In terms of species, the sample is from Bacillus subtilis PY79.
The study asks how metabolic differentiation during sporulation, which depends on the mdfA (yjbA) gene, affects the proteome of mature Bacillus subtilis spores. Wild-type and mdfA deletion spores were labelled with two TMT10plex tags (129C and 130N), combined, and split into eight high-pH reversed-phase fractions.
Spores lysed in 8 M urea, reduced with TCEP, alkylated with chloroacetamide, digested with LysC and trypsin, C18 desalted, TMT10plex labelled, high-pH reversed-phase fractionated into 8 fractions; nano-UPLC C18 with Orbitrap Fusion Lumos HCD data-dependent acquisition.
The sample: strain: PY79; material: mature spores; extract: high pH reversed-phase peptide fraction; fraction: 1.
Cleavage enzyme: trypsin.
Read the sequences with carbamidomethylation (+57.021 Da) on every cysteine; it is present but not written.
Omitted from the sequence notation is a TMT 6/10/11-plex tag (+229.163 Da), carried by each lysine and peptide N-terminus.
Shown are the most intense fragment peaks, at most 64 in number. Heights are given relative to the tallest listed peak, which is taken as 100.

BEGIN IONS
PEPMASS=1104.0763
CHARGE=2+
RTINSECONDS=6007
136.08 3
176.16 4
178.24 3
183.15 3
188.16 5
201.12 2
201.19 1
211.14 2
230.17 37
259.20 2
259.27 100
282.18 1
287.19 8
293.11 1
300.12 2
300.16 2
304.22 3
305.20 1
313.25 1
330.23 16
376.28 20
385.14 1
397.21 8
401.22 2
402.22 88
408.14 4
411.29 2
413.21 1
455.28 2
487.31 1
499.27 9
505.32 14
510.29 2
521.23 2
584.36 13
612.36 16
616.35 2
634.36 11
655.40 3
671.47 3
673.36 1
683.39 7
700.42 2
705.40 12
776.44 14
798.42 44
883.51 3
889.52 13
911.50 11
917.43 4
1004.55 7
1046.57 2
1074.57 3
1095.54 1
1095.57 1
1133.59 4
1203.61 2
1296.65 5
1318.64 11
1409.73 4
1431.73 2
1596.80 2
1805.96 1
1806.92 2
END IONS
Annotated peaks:
136.08,Imm-Y
183.15,int(PI-28)
211.14,int(PI)
230.17,cleaved tag
259.20,a(1)
282.18,int(PIA)
287.19,b(1)
293.11,int(YE)
300.16,int(IAD)
376.28,y(1)
397.21,int(DPIA)
402.22,b(2)
408.14,int(YED)
487.31,y(2)-18
499.27,b(3)
505.32,y(2)
510.29,int(PIADL)
521.23,int(DLYE)
584.36,a(4)
612.36,b(4)
616.35,y(3)-18
634.36,y(3)
655.40,a(5)
673.36,int(PIADLY)
683.39,b(5)
705.40,y(4)
776.44,y(5)
798.42,b(6)
883.51,a(7)
889.52,y(6)
911.50,b(7)
1004.55,y(7)
1046.57,a(8)
1074.57,b(8)
1095.57,precursor-17^2
1133.59,y(8)
1203.61,b(9)
1296.65,y(9)
1318.64,b(10)
1409.73,y(10)
1431.73,b(11)
1805.96,y(14)
Possible sequences:
#1 GDPIADLYEDIAAEEK: 99%
PTMs: only the fixed ones
Formula: C92[13C]8H157N19[15N]2O34
Matched intensity: 72%
Cleavages seen: 15 of 15
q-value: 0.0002
Species: Bacillus subtilis
Order not shown by the fragments: none